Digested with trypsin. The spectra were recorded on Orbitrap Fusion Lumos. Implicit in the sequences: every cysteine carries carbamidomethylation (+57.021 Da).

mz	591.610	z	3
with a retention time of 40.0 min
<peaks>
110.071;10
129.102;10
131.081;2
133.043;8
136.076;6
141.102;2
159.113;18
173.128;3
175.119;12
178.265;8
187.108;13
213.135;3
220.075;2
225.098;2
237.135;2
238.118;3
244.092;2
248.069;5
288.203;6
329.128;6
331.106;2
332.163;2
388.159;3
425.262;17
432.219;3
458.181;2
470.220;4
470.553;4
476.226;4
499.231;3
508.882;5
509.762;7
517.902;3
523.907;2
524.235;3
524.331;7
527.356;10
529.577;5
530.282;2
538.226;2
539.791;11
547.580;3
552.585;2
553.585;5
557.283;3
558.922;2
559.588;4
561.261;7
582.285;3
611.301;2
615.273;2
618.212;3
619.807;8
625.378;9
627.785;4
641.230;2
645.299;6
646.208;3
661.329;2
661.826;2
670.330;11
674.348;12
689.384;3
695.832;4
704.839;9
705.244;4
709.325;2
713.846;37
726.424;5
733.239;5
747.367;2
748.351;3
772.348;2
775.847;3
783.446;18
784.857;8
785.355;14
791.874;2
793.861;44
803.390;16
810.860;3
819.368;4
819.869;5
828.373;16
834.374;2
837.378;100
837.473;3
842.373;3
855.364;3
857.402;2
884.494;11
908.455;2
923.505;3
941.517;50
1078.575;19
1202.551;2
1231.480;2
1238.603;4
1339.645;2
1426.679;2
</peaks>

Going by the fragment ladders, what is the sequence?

A precursor at m/z 591.610 with charge 3+ means a neutral mass of 1771.808 Da.

y series, read from the C-terminus, starting from water plus a proton (19.018):
y1 175.119: +156.101 = R
y2 288.203: +113.084 = L/I
y3 425.262: +137.059 = H
y4 524.331: +99.069 = V
y5 625.378: +101.047 = T
y6 726.424: +101.046 = T
y7 783.446: +57.022 = G
y8 884.494: +101.048 = T
y9 941.517: +57.023 = G
y10 1078.575: +137.058 = H
y11 1238.603: +160.028 = C(+57.02)
y12 1339.645: +101.042 = T
y13 1426.679: +87.034 = S
Gap from the last y ion to MH+: 346.14 = a gap that this step does not resolve

That gives [346.14 Da]STCHGTGTTVHLR; these steps do not settle the rest. L = Leu or Ile.

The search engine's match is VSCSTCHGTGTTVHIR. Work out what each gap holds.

VSC[Carbamidomethyl] weighs 346.131, for the gap of 346.14.
The whole peptide comes to 1771.809 Da, against 1771.808 measured.

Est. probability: 99%
Annotated peaks: 175.119 (y(1)), 288.203 (y(2)), 425.262 (y(3)), 213.135 (y(3)++), 524.331 (y(4)), 625.378 (y(5)), 726.424 (y(6)), 783.446 (y(7)), 884.494 (y(8)), 941.517 (y(9)), 1078.575 (y(10)), 539.791 (y(10)++), 1238.603 (y(11)), 619.807 (y(11)++), 1339.645 (y(12)), 670.330 (y(12)++), 1426.679 (y(13)), 713.846 (y(13)++), 793.861 (y(14)++), 529.577 (y(14)+++), 837.378 (y(15)++), 187.108 (b(2)), 923.505 (y(9)-H2O), 661.329 (y(12)-H2O++), 704.839 (y(13)-H2O++), 784.857 (y(14)-H2O++), 785.355 (y(14)-NH3++), 828.373 (y(15)-H2O++), 329.128 (b(3)-H2O), 1231.480 (b(12)-H2O), 159.113 (a(2)), 220.075 (int SC-CO), 237.135 (int VH), 248.069 (int SC), 110.071 (immonium H), 133.043 (immonium C(cam)), 661.826 (y(12)-H2O++ 13C)